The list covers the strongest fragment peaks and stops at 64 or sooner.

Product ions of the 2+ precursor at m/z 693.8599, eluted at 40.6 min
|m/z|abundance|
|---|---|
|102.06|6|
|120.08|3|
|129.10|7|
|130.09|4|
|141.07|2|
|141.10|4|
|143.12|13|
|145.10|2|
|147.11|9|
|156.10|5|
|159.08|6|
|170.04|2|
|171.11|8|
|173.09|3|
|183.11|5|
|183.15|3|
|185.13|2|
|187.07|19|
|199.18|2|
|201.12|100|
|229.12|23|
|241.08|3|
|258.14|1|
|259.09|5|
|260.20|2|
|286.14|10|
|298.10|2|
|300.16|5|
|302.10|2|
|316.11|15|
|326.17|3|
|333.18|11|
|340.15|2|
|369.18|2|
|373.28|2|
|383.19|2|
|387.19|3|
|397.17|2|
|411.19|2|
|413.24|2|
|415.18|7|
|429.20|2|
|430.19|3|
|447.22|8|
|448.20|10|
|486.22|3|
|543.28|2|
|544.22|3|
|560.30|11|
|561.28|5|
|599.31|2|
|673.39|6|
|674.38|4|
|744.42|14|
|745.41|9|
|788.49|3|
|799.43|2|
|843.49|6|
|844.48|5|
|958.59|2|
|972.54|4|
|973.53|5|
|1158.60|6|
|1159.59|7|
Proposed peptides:
  DIGEEVAILNGEK (confidence 0.99)
Modified residues: none
Chemical formula: C59H99N15O23
Theoretical neutral mass: 1385.7038 Da
Precursor error: +1.0 ppm
Matched intensity: 72%
Bonds covered: 10 of 12
Fragment annotation:
102.06  E immonium
129.10  y1-18
130.09  y1-17
147.11  y1
159.08  internal GE-28
185.13  internal AI
187.07  internal GE
201.12  a2
229.12  b2
241.08  internal EE-18
258.14  a3
259.09  internal EE
286.14  b3
298.10  internal GEE-18
316.11  internal GEE
333.18  y3
387.19  a4
397.17  b4-18
413.24  internal EVAI
415.18  b4
430.19  y4-17
447.22  y4
543.28  y5-17
544.22  b5
560.30  y5
673.39  y6
744.42  y7
843.49  y8
972.54  y9
1158.60  y11
1159.59  y11 isotope
Probably co-isolated: GIEEGITNSILIK, charge 2, m/z 693.90; its peaks: b2 171.11, y2 260.20, b3 300.16, y3 373.28, b4 429.20, b5 486.22, b6 599.31, y7 788.49, y9 958.59

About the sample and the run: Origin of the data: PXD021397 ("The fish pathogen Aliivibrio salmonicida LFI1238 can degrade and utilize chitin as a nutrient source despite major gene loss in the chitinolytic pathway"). Sample source (organism): Aliivibrio salmonicida LFI1238. Recorded for this sample: strain: LFI1238; medium: minimal medium with 1% beta-chitin as sole carbon source; time: mid-exponential phase. The peptides come from proteins digested with trypsin. Fragmentation was carried out by HCD, with Q Exactive as the instrument.